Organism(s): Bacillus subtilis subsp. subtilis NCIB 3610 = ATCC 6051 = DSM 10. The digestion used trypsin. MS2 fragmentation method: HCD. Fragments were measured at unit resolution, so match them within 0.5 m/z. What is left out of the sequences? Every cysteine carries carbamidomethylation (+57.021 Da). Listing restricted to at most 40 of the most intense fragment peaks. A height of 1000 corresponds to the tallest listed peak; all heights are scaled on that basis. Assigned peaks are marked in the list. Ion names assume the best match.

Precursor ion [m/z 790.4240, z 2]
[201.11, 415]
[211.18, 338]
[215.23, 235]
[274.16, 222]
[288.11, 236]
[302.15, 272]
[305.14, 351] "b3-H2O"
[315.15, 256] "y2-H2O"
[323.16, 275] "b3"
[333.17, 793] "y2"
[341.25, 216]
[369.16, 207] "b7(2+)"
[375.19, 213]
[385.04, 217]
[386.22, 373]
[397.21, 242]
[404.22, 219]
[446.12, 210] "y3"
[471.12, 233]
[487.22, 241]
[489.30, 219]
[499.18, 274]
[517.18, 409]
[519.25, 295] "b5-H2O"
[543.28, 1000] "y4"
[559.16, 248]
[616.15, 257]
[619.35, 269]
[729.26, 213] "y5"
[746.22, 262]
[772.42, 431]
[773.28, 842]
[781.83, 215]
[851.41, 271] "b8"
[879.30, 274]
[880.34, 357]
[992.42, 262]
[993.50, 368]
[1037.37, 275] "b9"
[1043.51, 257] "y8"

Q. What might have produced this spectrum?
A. {"HGQTLSINWPLWK": "99%"}